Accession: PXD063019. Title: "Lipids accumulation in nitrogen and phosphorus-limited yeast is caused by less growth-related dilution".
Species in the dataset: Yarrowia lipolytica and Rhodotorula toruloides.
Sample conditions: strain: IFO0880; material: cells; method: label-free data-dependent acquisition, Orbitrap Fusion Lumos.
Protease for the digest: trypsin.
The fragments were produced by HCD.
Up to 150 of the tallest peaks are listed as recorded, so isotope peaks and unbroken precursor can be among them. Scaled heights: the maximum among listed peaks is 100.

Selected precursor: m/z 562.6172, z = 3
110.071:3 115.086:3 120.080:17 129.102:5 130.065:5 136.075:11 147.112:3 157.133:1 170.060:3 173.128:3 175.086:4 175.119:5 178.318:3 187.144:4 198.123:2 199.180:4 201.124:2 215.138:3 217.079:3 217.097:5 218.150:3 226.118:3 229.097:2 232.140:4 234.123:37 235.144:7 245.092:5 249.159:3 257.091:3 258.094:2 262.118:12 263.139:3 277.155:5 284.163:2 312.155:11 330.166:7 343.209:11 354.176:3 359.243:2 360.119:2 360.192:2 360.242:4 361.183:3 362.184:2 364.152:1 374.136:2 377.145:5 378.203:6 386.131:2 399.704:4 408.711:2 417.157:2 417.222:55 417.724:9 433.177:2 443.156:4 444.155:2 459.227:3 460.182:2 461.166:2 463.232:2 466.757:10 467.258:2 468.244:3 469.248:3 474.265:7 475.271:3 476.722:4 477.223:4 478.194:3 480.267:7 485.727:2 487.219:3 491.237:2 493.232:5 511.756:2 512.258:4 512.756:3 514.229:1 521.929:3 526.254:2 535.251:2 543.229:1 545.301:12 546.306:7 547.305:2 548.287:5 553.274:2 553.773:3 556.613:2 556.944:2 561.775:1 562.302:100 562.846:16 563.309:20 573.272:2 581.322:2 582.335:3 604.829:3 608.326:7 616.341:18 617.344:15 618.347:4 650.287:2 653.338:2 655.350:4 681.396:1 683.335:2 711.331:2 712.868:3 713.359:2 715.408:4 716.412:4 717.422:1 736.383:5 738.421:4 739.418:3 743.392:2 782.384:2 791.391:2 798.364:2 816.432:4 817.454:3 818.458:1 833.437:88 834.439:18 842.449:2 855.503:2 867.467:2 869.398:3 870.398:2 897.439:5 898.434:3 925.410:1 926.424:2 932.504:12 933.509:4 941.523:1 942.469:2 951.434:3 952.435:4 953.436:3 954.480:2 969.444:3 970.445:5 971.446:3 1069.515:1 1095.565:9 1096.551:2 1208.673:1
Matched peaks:
- y1, 175.119
- y3, 343.209
- y4, 480.267
- y5, 608.326
- y6, 736.383
- y7, 833.437
- y7++, 417.222
- y8, 932.504
- y8++, 466.757
- y9, 1095.565
- y9++, 548.287
- y10++, 604.829
- y11++, 655.350
- y12++, 712.868
- b2, 262.118
- b3, 377.145
- b4, 478.194
- y7-NH3++, 408.711
- b2-NH3, 245.092
- b3-NH3, 360.119
- b4-H2O, 460.182
- b4-NH3, 461.166
- b5-H2O, 573.272
- a2, 234.123
- precursor-H2O+++, 556.613
- TL-CO internal, 187.144
- PQ-CO internal, 198.123
- TL internal, 215.138
- PQ internal, 226.118
- YV-CO internal, 235.144
- LY-CO internal, 249.159
- YV internal, 263.139
- LY internal, 277.155
- DTL-H2O internal, 312.155
- DTL internal, 330.166
- PQQ internal, 354.176
- YVP internal, 360.192
- FDT internal, 364.152
- TLY internal, 378.203
- PQQH internal, 491.237
- DTLY internal, 493.232
- Imm-H, 110.071
- Imm-F, 120.080
- Imm-Y, 136.075
- y7++ 13C, 417.724
- y8++ 13C, 467.258
- precursor-H2O+++ 13C, 556.944
- y7 13C, 834.439
- y8 13C, 933.509
Interpretation: NFDTLYVPQQHPAR
Conf.: very high, 99%
Mods: none; Molecular formula: C76H112N22O22; Theoretical neutral mass: 1684.8322 Da; Measured neutral mass: 1684.830 Da; Termini: one end was not made by the enzyme; Stretches of unproven order: N1-F2, P12-A13